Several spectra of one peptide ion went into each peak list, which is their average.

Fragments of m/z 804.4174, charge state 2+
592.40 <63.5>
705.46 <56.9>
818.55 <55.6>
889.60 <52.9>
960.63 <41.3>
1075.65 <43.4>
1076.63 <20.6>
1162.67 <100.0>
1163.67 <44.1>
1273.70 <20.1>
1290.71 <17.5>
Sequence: GLFQSDAALITDAASK 99%
Chemical formula: C70H114N18O25
Calculated mass: 1606.8203 Da
Matched intensity: 100%
Peak labels:
- 592.40: y6
- 705.46: y7
- 818.55: y8
- 889.60: y9
- 960.63: y10
- 1075.65: y11
- 1076.63: y11 iso1
- 1162.67: y12
- 1163.67: y12 iso1
- 1273.70: y13-17
- 1290.71: y13

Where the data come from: This one is from Zea mays. Fragmentation mode: HCD. Fragment masses are of low resolution, good to about 0.5 m/z.